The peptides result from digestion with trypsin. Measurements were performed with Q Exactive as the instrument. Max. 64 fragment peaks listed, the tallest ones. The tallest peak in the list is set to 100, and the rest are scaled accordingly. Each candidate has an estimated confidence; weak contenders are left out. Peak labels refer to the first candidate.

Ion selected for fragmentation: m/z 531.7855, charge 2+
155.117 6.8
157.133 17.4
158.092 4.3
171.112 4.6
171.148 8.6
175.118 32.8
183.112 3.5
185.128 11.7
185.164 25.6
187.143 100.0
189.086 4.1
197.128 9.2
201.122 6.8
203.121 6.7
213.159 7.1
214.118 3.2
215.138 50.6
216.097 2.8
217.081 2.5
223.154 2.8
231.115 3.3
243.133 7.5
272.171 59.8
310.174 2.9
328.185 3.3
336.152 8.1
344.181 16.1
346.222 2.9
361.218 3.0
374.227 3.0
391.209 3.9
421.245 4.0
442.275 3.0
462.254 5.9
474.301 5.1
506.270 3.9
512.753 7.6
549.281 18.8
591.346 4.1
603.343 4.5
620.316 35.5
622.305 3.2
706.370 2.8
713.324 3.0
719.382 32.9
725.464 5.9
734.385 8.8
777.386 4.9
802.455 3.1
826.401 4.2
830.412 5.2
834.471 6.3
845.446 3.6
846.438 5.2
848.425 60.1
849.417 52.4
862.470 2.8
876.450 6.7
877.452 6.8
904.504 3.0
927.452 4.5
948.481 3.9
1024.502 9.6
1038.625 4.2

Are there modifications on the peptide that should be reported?
Nope.

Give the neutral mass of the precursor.
With 1.00728 as the proton mass, (m/z − 1.00728) × 2 = 1061.556 Da.

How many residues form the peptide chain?
Residues: 10.

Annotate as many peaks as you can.
m/z 187.143: a(2)
m/z 848.425: y(8)
m/z 215.138: b(2)
m/z 620.316: y(6)
m/z 719.382: y(7)
m/z 175.118: y(1)
m/z 549.281: y(5)
m/z 157.133: internal AL-CO
m/z 344.181: b(3)
m/z 185.128: internal AL
m/z 197.128: b(2)-H2O
m/z 243.133: internal LE
m/z 830.412: y(8)-H2O
m/z 171.112: internal VA
m/z 158.092: y(1)-NH3
m/z 391.209: y(3)

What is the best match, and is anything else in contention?
TLEVASALCR
Chance of being right: 99%

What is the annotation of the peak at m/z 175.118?
The ion y(1) accounts for m/z 175.118: the last residue (R), charge 1+.

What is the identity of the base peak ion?
The peak at m/z 187.143 is a(2): the first 2 residues (TL), charge 1+, minus CO.

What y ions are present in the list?
y1, y3, y5, y6, y7 and y8.

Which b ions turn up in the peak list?
b2 and b3.